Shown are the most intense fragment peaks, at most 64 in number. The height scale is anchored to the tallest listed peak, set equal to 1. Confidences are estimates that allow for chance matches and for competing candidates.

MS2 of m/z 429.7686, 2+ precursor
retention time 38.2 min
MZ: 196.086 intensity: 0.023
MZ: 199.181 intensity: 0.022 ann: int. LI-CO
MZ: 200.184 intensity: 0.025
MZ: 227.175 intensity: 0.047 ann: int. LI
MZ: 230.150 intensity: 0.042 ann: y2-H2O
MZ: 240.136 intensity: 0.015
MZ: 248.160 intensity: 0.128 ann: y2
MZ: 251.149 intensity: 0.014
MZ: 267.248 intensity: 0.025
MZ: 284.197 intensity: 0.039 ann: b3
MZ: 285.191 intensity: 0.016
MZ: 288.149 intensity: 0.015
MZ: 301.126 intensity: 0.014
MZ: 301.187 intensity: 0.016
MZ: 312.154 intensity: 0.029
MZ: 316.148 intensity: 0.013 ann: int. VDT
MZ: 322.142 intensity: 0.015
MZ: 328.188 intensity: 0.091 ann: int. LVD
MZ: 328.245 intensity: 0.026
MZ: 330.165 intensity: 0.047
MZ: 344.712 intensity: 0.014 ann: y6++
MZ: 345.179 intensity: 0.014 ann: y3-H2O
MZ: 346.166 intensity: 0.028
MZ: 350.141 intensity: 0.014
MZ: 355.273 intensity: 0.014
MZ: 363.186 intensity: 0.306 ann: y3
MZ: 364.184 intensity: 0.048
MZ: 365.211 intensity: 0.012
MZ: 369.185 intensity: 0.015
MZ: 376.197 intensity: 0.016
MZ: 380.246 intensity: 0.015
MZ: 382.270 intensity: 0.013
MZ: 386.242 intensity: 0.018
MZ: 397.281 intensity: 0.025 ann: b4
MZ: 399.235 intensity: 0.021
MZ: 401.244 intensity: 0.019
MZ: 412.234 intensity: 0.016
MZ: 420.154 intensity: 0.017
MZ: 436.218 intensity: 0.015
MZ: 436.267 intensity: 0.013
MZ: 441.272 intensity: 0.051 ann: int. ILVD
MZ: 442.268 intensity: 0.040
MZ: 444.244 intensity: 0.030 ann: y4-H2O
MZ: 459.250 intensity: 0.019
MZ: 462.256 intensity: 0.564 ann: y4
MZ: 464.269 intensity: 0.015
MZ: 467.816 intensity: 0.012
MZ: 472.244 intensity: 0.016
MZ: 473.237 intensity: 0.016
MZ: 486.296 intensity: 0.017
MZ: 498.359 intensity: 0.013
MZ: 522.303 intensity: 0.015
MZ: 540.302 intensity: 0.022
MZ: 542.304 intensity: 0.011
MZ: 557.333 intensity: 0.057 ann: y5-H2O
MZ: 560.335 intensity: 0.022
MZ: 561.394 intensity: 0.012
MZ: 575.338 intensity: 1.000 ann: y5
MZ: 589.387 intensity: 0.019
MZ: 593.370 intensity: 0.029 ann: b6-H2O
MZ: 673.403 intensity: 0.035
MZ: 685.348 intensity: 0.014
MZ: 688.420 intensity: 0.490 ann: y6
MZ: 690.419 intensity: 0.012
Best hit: GLILVDTK
Confidence: firm
Modifications: none
Monoisotopic mass: 857.5222 Da
Cleavages seen: 5 of 7
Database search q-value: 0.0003
Observed mass: 857.523 Da
Order taken from the database: G1-L2, T7-K8

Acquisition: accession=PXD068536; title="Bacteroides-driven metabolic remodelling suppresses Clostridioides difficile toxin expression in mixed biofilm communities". The material is from Phocaeicola dorei CL02T00C15. The study asks how Bacteroides species change Clostridioides difficile toxin expression in mixed biofilms. Proteomics compares Phocaeicola (Bacteroides) dorei biofilms grown alone with biofilms co-cultured with C. difficile, three biological replicates each. The sample: strain: CL02T00C15; medium: SAB+ broth. Enzyme used for proteolysis: trypsin. Tandem mass spectra were obtained on timsTOF Pro.